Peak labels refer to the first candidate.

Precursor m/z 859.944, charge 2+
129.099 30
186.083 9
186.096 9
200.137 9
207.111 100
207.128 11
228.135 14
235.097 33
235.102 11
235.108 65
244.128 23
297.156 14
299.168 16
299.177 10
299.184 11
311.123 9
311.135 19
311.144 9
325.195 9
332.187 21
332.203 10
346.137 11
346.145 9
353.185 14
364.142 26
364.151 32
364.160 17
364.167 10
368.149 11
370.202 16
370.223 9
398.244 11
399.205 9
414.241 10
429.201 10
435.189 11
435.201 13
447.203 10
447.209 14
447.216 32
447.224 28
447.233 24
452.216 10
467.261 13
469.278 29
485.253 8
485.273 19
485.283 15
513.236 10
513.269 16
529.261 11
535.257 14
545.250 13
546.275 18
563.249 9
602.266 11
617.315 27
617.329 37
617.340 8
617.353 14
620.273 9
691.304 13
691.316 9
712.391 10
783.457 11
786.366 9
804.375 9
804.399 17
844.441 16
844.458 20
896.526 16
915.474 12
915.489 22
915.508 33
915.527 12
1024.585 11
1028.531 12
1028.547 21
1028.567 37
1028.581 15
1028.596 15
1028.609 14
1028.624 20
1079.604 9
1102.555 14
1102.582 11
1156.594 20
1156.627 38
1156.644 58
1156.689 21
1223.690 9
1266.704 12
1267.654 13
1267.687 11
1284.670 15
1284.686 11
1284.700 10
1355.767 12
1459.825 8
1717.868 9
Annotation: {"207.111": "a2", "235.108": "b2", "299.168": "int. LAN", "332.187": "y3", "346.137": "b3-18", "364.151": "b3", "398.244": "int. NIAV", "414.241": "int. AVDK", "429.201": "y4-18", "435.189": "b4", "447.216": "y4", "529.261": "y5-17", "535.257": "a5", "545.250": "b5-18", "546.275": "y5", "563.249": "b5", "602.266": "b6-18", "617.329": "y6", "620.273": "b6", "691.304": "b7", "712.391": "y7-18", "786.366": "b8-18", "804.399": "b8", "844.458": "y8", "915.489": "y9", "1028.567": "y10", "1102.555": "b11", "1156.594": "b12-17", "1156.627": "y12", "1266.704": "y13-18", "1267.654": "y13-17", "1267.687": "y13-18 isotope", "1284.686": "y13", "1355.767": "y14"}
Candidate: SFEAQGALANIAVDKAN 99%
Calculated monoisotopic mass: 1717.8635 Da; Share of listed intensity explained: 41%; Bond coverage: 12 of 16; Protein's organism: Homo sapiens; Measured neutral mass: 1717.873 Da; Order not shown by the fragments: S1-F2, N10-I11, K15-N17

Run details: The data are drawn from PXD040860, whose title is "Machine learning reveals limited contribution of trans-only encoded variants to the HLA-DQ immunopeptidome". The specimen is from Homo sapiens. Experimental condition: run type: fraction series; strain: IHW09075; material: HLA-homozygous B lymphoblastoid cells; medium: RPMI with 15% fetal bovine serum and sodium pyruvate; extract: HLA-DQ-bound peptides (SPVL3 antibody affinity eluate); fraction: RP-HPLC fraction 21. There was no protease digestion in this experiment. The mass spectrometer was TripleTOF 5600.